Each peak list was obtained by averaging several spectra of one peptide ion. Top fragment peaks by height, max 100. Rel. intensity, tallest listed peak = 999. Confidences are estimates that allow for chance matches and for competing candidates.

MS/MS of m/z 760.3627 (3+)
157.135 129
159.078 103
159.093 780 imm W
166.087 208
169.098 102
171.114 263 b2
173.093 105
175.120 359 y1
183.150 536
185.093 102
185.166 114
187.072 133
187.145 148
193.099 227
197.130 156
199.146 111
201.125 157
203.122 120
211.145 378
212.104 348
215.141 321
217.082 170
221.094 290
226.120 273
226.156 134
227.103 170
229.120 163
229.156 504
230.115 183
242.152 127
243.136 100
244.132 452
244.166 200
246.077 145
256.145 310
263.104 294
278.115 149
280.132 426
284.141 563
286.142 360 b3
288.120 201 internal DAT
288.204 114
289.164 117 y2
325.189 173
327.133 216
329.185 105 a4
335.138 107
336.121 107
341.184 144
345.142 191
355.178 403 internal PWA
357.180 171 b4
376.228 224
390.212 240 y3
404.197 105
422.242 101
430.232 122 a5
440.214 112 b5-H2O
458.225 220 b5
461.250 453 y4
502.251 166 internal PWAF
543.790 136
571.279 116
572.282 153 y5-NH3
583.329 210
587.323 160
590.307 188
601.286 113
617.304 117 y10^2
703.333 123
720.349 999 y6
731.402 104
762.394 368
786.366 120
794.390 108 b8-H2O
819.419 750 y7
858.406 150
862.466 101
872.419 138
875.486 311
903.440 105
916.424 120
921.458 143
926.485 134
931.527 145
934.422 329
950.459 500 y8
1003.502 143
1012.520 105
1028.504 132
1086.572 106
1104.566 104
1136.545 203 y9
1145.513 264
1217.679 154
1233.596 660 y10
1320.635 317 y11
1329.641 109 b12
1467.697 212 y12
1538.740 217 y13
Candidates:
1. GIDATPWAFSPWMVMQATNR [confident, 99%]
Formula: C103H151N27O28S2
Share of listed intensity explained: 38%
Backbone bonds with an ion: 16 of 19
Organism: Escherichia coli
Order not shown by the fragments: G1-I2, P6-W7, M15-Q16

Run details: Source species: Escherichia coli. The method of fragmentation was HCD.